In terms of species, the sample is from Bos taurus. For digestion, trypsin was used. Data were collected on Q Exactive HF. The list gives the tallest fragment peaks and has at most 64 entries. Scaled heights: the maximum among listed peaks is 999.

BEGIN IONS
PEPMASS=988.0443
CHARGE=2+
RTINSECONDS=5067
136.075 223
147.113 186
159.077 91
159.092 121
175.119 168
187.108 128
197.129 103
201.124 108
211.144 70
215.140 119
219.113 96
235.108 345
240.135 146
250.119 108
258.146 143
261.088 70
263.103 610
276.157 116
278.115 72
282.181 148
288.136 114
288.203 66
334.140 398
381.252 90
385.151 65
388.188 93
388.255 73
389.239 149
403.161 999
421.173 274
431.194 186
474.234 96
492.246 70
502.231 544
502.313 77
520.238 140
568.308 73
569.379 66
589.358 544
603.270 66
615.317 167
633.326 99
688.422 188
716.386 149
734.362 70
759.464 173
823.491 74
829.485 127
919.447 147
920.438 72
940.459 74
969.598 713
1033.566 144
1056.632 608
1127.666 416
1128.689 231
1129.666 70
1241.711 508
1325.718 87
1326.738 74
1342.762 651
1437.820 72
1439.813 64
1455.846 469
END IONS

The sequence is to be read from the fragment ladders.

Neutral precursor mass: 1974.074 Da, from m/z 988.0443 at charge 2+.

Starting from water plus a proton (19.018), the y series reads from the C-terminus:
y1 147.113: +128.095 = K
y2 276.157: +129.044 = E
y3 389.239: +113.082 = L/I
y5 589.358: +200.119 = a gap, perhaps L/I + S, or T + V
y6 688.422: +99.064 = V
y7 759.464: +71.042 = A
y9 969.598: +210.134 = a gap, perhaps L/I + P
y10 1056.632: +87.034 = S
y11 1127.666: +71.034 = A
y12 1241.711: +114.045 = N
y13 1342.762: +101.051 = T
y14 1455.846: +113.084 = L/I
Going from the last y ion to the whole peptide (MH+): 519.24 = a gap, not read here

b series from the N-terminal end, starting value H+ (1.007):
b2 263.103: +262.096 = a gap, perhaps D + F, or M + M
b3 334.140: +71.037 = A
b4 421.173: +87.033 = S
b5 520.238: +99.065 = V
b6 633.326: +113.088 = L/I
b7 734.362: +101.036 = T
b9 919.447: +185.085 = a gap, perhaps A + N, or G + Q

Result: (262.096 Da)ASVLTNAS(210.134 Da)AV(200.119 Da)LEK, incomplete where a mass is shown. L is written for L/I.

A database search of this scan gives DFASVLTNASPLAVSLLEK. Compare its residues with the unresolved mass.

262.096: DF, 262.095 by calculation
210.134: PL, 210.137 by calculation
200.119: SL, 200.116 by calculation
The whole peptide comes to 1974.067 Da, against 1974.074 measured.

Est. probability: 99%
Fragment assignments: 147.113: y1 | 159.077: internal AS | 187.108: internal SV | 197.129: internal LT-18 | 201.124: internal SL | 211.144: internal PL | 215.140: internal LT | 219.113: internal FA | 235.108: a2 | 258.146: y2-18 | 263.103: b2 | 276.157: y2 | 282.181: internal PLA | 334.140: b3 | 381.252: internal PLAV | 389.239: y3 | 403.161: b4-18 | 421.173: b4 | 492.246: a5 | 502.231: b5-18 | 520.238: b5 | 589.358: y5 | 615.317: b6-18 | 633.326: b6 | 688.422: y6 | 734.362: b7 | 759.464: y7 | 919.447: b9 | 969.598: y9 | 1056.632: y10 | 1127.666: y11 | 1241.711: y12 | 1325.718: y13-17 | 1342.762: y13 | 1437.820: y14-18 | 1455.846: y14